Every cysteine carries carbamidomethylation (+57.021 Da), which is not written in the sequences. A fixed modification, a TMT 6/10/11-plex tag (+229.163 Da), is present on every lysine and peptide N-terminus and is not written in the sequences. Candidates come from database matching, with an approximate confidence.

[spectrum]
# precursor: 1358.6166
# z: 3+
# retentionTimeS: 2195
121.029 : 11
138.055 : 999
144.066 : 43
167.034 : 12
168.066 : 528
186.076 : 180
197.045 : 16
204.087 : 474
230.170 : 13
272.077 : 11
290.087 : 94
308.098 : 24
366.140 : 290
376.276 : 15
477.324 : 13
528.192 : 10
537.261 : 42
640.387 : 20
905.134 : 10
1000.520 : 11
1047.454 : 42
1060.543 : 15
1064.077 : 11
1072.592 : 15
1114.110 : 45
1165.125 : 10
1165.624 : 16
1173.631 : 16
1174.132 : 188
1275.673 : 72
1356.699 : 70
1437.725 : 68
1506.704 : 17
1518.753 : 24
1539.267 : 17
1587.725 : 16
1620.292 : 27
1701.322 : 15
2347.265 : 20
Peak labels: 138.055 -> HexNAc fragment oxonium | 144.066 -> HexNAc fragment oxonium | 168.066 -> HexNAc-2H2O oxonium | 186.076 -> HexNAc-H2O oxonium | 204.087 -> HexNAc oxonium | 230.170 -> intact tag | 290.087 -> NeuGc-H2O oxonium | 308.098 -> NeuGc oxonium | 366.140 -> HexHexNAc oxonium | 376.276 -> y1 | 477.324 -> y2 | 528.192 -> Hex2HexNAc oxonium | 640.387 -> y3 | 1072.592 -> Y0^2+ | 1174.132 -> Y1^2+ | 1275.673 -> Y2^2+ | 1356.699 -> Y3^2+ | 1437.725 -> Y4^2+ | 1518.753 -> Y5^2+ | 2347.265 -> Y1
Assignment: TIEQERN(+1929.67)ASFVYTK
Chance of being right: 0.90
PTMs: an N-glycan of composition HexNAc4Hex5NeuGc1 on N7 | Calculated mass: 4072.8399 Da | Measured neutral mass: 4072.828 Da | Order not fixed by the main ion series: T1-V11

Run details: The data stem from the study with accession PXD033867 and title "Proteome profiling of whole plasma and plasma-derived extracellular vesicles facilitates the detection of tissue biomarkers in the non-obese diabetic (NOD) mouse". The sample originates from Mus musculus. Digestion: trypsin. Note that the data were acquired on Q Exactive HF with HCD fragmentation.